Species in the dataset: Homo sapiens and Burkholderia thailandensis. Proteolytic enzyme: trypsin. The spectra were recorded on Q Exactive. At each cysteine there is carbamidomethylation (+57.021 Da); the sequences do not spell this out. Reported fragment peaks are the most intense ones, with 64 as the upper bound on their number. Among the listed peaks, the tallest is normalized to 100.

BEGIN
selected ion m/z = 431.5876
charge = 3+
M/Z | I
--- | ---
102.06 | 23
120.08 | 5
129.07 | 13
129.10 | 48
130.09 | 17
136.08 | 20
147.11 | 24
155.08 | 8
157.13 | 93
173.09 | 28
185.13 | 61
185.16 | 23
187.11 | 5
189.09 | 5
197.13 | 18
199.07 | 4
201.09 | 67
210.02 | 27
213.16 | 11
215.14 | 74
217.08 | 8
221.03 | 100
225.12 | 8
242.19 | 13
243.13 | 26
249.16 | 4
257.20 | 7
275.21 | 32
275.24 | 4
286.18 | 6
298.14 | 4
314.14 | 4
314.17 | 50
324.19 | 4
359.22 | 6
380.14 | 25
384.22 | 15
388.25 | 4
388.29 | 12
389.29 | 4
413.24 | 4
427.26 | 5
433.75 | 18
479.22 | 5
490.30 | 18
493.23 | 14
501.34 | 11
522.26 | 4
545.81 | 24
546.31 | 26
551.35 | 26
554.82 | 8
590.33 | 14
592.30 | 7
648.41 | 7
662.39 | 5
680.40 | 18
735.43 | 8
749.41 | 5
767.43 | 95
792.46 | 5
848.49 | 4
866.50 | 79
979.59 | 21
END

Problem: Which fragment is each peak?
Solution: 102.06 [immonium E], 129.10 [y1-H2O], 130.09 [y1-NH3], 136.08 [immonium Y], 147.11 [y1], 157.13 [a2], 173.09 [internal AE-CO], 185.13 [b2], 185.16 [internal IV-CO], 187.11 [internal VS], 189.09 [internal SE-CO], 199.07 [internal SE-H2O], 201.09 [internal AE], 213.16 [internal IV], 215.14 [internal EI-CO], 217.08 [internal SE], 225.12 [internal EI-H2O], 242.19 [internal LK], 243.13 [internal EI], 257.20 [y2-H2O], 275.21 [y2], 286.18 [a3], 314.17 [b3], 380.14 [internal SEY], 384.22 [y6++], 388.29 [y3], 413.24 [internal AEIV], 427.26 [b4], 433.75 [y7++], 479.22 [internal VSEY], 490.30 [y8++], 493.23 [internal SEYL], 545.81 [y9-H2O++], 546.31 [y9-H2O++ isotope], 551.35 [y4], 554.82 [y9++], 590.33 [y10++], 662.39 [y5-H2O], 680.40 [y5], 749.41 [y6-H2O], 767.43 [y6], 848.49 [y7-H2O], 866.50 [y7], 979.59 [y8]

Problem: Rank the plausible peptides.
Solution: {"LAEIVSEYLKK": 0.99}

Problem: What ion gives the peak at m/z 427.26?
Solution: m/z 427.26 is labelled b4, which refers to the first 4 residues (LAEI), charge 1+.

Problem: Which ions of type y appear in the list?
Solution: y1, y2, y3, y4, y5, y6, y7, y8, y9 and y10.

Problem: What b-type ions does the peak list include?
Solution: b2, b3 and b4.